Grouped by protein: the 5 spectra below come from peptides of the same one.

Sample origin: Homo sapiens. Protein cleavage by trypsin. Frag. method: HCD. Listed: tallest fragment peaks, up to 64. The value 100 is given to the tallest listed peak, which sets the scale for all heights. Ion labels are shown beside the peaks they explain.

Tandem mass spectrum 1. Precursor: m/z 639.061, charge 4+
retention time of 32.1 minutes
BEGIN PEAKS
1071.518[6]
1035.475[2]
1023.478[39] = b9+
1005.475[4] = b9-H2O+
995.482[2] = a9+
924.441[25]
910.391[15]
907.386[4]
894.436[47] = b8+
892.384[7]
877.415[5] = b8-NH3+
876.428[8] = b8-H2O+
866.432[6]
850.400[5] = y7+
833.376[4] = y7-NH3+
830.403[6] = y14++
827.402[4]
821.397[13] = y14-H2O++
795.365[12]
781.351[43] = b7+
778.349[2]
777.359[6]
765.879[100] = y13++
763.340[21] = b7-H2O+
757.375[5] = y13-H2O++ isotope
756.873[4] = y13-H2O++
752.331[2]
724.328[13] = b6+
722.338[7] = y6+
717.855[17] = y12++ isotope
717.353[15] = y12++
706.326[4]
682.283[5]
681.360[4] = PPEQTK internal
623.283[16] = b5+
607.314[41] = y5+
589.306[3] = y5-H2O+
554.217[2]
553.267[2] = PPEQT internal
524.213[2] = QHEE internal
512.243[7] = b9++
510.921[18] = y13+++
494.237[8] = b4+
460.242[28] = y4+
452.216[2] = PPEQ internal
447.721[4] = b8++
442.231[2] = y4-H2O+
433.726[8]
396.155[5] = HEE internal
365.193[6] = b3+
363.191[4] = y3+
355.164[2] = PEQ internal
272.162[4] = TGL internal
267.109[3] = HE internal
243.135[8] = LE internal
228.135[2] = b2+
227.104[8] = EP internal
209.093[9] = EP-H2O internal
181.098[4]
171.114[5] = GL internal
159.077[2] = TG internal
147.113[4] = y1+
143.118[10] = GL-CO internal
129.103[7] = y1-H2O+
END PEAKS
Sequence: VQHEETGLEPPEQTKQDFPSEK (99%)

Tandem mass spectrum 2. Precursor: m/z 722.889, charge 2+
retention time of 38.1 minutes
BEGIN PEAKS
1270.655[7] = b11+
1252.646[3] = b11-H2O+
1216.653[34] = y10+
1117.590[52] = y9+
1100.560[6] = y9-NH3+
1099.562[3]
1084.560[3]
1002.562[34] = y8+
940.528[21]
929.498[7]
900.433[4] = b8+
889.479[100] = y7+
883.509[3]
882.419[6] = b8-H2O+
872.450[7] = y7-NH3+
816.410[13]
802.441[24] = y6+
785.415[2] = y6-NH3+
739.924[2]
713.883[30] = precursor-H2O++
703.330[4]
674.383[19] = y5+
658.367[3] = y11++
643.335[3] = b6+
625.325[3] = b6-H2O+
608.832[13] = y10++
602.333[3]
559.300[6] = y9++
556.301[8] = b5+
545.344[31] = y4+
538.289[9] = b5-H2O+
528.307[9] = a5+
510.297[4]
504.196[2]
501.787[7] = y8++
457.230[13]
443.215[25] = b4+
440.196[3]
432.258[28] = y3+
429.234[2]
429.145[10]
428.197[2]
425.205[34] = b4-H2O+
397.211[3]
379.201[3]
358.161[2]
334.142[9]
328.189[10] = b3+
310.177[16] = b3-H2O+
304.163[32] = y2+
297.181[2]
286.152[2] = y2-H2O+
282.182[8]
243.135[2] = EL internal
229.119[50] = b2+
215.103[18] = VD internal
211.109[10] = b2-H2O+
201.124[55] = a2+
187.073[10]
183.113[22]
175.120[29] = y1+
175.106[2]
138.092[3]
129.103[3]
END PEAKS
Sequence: EVVDLSQELKER (99%)

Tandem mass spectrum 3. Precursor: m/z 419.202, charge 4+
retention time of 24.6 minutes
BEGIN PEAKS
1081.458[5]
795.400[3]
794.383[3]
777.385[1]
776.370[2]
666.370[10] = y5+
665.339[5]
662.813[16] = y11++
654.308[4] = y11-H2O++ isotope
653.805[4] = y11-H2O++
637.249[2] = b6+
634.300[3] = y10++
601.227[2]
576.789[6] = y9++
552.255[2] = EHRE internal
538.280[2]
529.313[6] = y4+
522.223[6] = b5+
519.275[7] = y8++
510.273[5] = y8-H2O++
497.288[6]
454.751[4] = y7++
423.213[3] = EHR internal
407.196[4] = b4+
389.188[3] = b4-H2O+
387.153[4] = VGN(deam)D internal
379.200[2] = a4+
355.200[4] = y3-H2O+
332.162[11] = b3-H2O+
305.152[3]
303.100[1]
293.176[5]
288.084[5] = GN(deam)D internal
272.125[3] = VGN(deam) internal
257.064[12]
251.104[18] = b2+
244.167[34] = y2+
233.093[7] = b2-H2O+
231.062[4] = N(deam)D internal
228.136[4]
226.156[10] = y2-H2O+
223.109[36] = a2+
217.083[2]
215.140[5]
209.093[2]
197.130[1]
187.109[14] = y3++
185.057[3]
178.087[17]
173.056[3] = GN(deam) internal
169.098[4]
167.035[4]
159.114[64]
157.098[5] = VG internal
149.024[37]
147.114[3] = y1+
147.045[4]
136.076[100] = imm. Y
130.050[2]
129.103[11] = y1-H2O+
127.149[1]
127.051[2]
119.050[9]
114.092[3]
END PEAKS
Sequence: YSVGN(deam)DELEHREPK (99%)

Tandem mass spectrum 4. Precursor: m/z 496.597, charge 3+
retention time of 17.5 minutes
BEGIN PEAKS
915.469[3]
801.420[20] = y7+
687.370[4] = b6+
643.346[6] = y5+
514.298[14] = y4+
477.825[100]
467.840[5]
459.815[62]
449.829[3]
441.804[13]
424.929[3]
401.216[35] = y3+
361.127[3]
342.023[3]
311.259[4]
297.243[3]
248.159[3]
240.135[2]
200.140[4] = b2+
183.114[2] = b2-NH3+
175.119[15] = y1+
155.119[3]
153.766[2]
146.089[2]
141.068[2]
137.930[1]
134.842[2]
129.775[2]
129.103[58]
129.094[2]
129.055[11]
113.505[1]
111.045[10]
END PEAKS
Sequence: KATEEKGTELPER (99%)

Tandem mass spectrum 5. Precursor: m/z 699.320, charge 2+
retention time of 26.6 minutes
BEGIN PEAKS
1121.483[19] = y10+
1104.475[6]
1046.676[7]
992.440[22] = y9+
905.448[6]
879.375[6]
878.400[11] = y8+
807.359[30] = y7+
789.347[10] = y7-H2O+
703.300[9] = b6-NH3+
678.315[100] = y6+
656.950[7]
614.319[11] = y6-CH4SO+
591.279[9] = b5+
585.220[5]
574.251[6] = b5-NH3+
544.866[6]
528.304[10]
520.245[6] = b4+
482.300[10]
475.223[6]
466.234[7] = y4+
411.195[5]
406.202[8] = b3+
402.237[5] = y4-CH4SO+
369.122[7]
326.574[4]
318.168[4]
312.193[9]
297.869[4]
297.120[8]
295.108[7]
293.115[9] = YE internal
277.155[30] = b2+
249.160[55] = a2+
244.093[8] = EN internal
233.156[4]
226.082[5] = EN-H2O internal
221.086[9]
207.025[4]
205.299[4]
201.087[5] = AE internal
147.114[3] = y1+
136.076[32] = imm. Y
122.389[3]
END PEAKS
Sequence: LYENAEPDTM(ox)AK (99%)

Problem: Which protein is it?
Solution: Sterile alpha motif domain-containing protein 15 (SAMD15, Q9P1V8).

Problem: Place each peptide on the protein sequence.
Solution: LYENAEPDTMAK (31-42), VQHEETGLEPPEQTKQDFPSEK (199-220), KATEEKGTELPER (295-307), YSVGNDELEHREPK (432-445), EVVDLSQELKER (512-523).

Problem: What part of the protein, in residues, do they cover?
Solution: In residues: 73 of 674, or 11%.